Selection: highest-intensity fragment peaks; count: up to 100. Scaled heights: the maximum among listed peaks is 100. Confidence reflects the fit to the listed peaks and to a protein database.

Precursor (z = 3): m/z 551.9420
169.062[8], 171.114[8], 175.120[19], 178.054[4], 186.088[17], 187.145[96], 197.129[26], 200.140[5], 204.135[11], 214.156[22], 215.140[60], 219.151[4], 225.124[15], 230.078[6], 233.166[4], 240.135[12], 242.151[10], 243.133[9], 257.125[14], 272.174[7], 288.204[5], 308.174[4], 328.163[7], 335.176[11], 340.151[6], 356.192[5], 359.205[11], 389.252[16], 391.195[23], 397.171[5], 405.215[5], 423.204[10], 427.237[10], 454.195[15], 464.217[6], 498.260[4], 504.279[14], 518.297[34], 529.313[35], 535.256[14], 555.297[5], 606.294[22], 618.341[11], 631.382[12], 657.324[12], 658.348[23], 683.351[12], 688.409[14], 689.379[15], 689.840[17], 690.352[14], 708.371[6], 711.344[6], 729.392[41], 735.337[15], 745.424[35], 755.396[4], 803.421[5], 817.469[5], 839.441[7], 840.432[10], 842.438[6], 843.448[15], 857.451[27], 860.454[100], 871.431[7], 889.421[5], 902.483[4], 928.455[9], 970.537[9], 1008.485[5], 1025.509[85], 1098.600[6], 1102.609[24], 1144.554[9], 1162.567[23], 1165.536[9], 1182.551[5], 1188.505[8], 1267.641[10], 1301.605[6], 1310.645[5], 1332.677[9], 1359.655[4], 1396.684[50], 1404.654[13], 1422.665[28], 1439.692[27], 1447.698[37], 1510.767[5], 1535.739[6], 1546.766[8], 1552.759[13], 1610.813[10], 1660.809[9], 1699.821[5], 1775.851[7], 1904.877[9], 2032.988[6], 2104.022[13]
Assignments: 187.145 -> a2, 215.140 -> b2, 518.297 -> int IEKF, 1422.665 -> y12-NH3, 1439.692 -> y12, 197.129 -> b2-H2O, 606.294 -> y6, 735.337 -> y7, 535.256 -> y5, 335.176 -> y3, 204.135 -> y2, 464.217 -> y4, 711.344 -> y12-H2O 2+, 1535.739 -> y13-NH3, 405.215 -> int EKF, 1310.645 -> y11, 1182.551 -> y10
Match: TIEKFEK[Carbamyl]EAAEMGK (prob. 85%) or TIEK[Carbamyl]FEKEAAEMGK (prob. 5%)
The fragments leave the site open.
Chemical formula: C71H116N18O25S
Error: -2.3 ppm
Backbone bonds with an ion: 9 of 13
Precursor neutral mass: 1652.804 Da
Order not shown by the fragments: T1-I2, F5-K7, G13-K14

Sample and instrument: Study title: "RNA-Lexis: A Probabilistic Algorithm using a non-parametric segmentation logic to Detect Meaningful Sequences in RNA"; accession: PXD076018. Species of origin: Homo sapiens. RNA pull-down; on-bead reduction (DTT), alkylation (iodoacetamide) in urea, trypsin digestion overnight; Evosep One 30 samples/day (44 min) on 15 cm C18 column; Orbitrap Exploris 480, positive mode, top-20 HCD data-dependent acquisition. Enzymatic digestion was performed using trypsin. Data were collected on Orbitrap Exploris 480. Peaks come from MaxQuant's processed lists, in which most multiply charged fragments are given as 1+.